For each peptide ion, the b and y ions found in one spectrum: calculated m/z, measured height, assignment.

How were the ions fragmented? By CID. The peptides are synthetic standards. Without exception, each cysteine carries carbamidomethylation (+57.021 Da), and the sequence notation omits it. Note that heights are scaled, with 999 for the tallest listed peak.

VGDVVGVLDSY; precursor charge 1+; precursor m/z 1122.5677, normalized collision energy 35
371.1925	70	b4
384.1401	20	y3
470.2609	120	b5
497.2242	50	y4
527.2824	260	b6
596.2926	110	y5
626.3508	919	b7
653.3141	430	y6
739.4349	769	b8
752.3825	410	y7
851.4509	90	y8
854.4618	749	b9
941.4938	999	b10
966.4778	30	y9
1023.4993	10	y10

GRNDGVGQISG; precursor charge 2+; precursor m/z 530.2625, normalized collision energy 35
163.0713	120	y2
214.1299	10	b2
276.1554	160	y3
328.1728	10	b3
392.6884	90	b8^2
404.2140	40	y4
443.1997	90	b4
449.2305	869	b9^2
461.2354	230	y5
492.7465	999	b10^2
500.2212	50	b5
560.3038	30	y6
599.2896	480	b6
617.3253	40	y7
656.3110	80	b7
732.3522	10	y8
784.3696	470	b8
846.3952	20	y9
897.4537	519	b9

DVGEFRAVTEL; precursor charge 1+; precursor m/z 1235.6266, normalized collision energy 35
688.3988	10	y6
704.3362	50	b6
835.4672	350	y7
874.4418	10	b8
975.4894	20	b9
1021.5313	40	y9
1104.5320	180	b10
1120.5997	999	y10

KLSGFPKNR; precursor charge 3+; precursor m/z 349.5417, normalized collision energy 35
257.6584	238	y4^2
403.2194	714	y7^2
459.7614	999	y8^2
514.3096	95	y4

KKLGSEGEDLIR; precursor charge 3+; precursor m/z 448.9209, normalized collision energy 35
175.1190	154	y1
201.1472	51	y3^2
257.1972	13	b2
258.6606	38	y4^2
288.2030	333	y2
322.1923	77	b6^2
323.1819	26	y5^2
350.7030	26	b7^2
351.6927	64	y6^2
370.2813	38	b3
401.2871	410	y3
415.2243	115	b8^2
416.2140	90	y7^2
427.3027	51	b4
459.7300	26	y8^2
472.7378	128	b9^2
488.2407	26	y9^2
514.3348	38	b5
516.3140	999	y4
529.2798	51	b10^2
544.7828	102	y10^2
585.8219	102	b11^2
608.8303	307	y11^2
643.3774	64	b6
645.3566	192	y5
700.3988	26	b7
702.3781	487	y6
829.4414	13	b8
831.4207	13	y7

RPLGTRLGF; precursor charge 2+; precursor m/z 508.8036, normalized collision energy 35
166.0863	150	y1
223.1077	130	y2
254.1611	60	b2
336.1918	30	y3
341.2114	290	b6^2
367.2452	70	b3
397.7534	60	b7^2
424.2667	40	b4
426.2641	639	b8^2
430.7531	280	y8^2
492.2929	70	y4
525.3143	50	b5
593.3406	30	y5
650.3621	170	y6
681.4155	20	b6
763.4461	140	y7
851.5210	110	b8
860.4988	999	y8

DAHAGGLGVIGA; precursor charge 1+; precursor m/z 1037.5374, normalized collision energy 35
324.1302	10	b3
395.1674	30	b4
452.1888	30	b5
509.2103	50	b6
529.3344	10	y6
622.2944	200	b7
643.3774	40	y8
679.3158	210	b8
714.4145	50	y9
778.3842	799	b9
851.4734	220	y10
891.4683	999	b10
922.5105	110	y11
948.4897	679	b11

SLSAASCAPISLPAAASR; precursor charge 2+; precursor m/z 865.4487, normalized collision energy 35
262.1510	20	y2
333.1881	30	y3
404.2252	20	y4
430.2296	20	b5
475.2623	20	y5
517.2617	20	b6
572.3151	769	y6
677.2923	50	b7
685.3992	110	y7
686.3561	40	y14^2
721.8746	30	y15^2
748.3294	160	b8
765.3907	120	y16^2
772.4312	260	y8
821.9327	20	y17^2
885.5153	10	y9
958.4662	110	b10
982.5680	999	y10
1045.4983	60	b11
1053.6051	260	y11
1158.5823	260	b12
1213.6357	140	y12
1255.6351	10	b13
1300.6678	180	y13
1326.6722	20	b14
1371.7050	30	y14
1397.7094	50	b15
1468.7465	50	b16
1555.7784	10	b17

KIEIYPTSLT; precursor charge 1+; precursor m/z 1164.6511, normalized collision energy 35
371.2289	20	b3
484.3130	20	b4
518.2820	150	y5
647.3763	430	b5
681.3454	220	y6
744.4291	20	b6
794.4294	20	y7
845.4767	70	b7
923.4720	10	y8
932.5088	210	b8
1036.5562	20	y9
1045.5928	999	b9

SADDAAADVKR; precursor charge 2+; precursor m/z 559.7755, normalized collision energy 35
175.1190	79	y1
274.1034	105	b3
303.2139	158	y2
365.7140	197	y7^2
389.1303	342	b4
402.2823	552	y3
423.2274	460	y8^2
460.1674	434	b5
472.7196	13	b10^2
480.7409	39	y9^2
516.2595	53	y10^2
517.3093	342	y4
531.2045	329	b6
588.3464	999	y5
602.2416	131	b7
659.3835	946	y6
717.2686	131	b8
730.4206	841	y7
816.3370	92	b9
845.4476	381	y8

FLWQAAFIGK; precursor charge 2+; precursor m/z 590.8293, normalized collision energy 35
204.1343	90	y2
261.1598	200	b2
317.2183	80	y3
447.2391	120	b3
460.7531	809	y8^2
464.2867	230	y4
535.3239	240	y5
575.2977	110	b4
606.3610	380	y6
646.3348	100	b5
717.3719	170	b6
734.4196	370	y7
864.4403	80	b7
920.4988	999	y8
977.5244	180	b8
1033.5829	30	y9
1034.5458	40	b9

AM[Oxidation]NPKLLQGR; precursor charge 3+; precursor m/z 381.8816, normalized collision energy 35
219.0798	150	b2
232.1404	70	y2
237.1452	40	y4^2
279.6389	40	b5^2
293.6872	50	y5^2
333.1227	50	b3
336.1809	40	b6^2
357.7347	80	y6^2
360.1990	799	y3
392.7229	50	b7^2
406.2610	260	y7^2
456.7522	20	b8^2
463.2825	999	y8^2
473.2831	100	y4
536.8002	210	y9^2
558.2704	40	b5
586.3671	70	y5
671.3545	70	b6